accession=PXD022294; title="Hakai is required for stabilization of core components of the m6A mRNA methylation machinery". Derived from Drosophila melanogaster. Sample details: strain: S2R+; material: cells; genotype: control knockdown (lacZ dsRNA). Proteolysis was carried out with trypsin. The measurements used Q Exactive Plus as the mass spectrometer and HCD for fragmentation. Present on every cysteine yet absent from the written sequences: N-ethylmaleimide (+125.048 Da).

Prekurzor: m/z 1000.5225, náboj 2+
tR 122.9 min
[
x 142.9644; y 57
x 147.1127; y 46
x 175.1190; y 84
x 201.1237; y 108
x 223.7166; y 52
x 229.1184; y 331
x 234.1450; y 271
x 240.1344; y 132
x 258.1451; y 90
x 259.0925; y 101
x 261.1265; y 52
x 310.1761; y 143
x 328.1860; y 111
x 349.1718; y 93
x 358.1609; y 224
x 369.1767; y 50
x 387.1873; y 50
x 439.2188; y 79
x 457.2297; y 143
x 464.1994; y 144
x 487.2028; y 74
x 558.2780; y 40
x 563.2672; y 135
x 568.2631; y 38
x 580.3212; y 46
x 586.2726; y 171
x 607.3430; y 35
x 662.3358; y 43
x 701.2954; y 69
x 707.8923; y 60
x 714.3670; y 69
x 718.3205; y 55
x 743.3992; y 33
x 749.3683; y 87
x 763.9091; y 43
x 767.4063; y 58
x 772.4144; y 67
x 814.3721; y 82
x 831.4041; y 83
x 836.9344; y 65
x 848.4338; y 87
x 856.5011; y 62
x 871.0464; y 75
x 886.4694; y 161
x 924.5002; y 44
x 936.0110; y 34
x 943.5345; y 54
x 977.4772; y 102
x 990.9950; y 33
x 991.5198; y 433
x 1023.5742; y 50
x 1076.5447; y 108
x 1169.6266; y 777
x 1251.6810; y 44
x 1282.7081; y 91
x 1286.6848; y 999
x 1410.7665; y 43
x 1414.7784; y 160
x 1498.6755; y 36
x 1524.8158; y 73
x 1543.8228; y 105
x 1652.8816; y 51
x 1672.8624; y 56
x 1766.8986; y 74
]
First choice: EVVEEKPIVEVSVVDDSK
Match probability: 99%
PTMs: none | Calculated monoisotopic mass: 1999.0361 Da | Matched intensity: 73% | Backbone bonds with an ion: 16 of 17 | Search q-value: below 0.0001 | Species: Drosophila melanogaster | Order not shown by the fragments: P7-I8
Peaks accounted for: 147.1127 y1 | 234.1450 y2 | 349.1718 y3 | 464.1994 y4 | 563.2672 y5 | 662.3358 y6 | 749.3683 y7 | 848.4338 y8 | 977.4772 y9 | 1076.5447 y10 | 1286.6848 y12 | 1414.7784 y13 | 707.8923 y13^2 | 1543.8228 y14 | 772.4144 y14^2 | 1672.8624 y15 | 836.9344 y15^2 | 886.4694 y16^2 | 936.0110 y17^2 | 229.1184 b2 | 328.1860 b3 | 457.2297 b4 | 586.2726 b5 | 714.3670 b6 | 924.5002 b8 | 1023.5742 b9 | 1251.6810 b11 | 1766.8986 b16 | 831.4041 y8-NH3 | 310.1761 b3-H2O | 439.2188 b4-H2O | 568.2631 b5-H2O | 201.1237 a2 | 558.2780 a5 | 991.5198 precursor-H2O^2 | 240.1344 EK-H2O internal | 258.1451 EK internal | 259.0925 EE internal | 358.1609 VEE internal | 369.1767 EEK-H2O internal | 387.1873 EEK internal
Likely co-fragmented peptide: M[+15.9949]LSGANQLPESGAAGNVVIR (2+, m/z 1000.51): 175.1190 y1 | 261.1265 b2 | 718.3205 b7 | 856.5011 y9 | 943.5345 y10 | 1169.6266 y12 | 1282.7081 y13 | 1410.7665 y14 | 1524.8158 y15 | 1652.8816 y17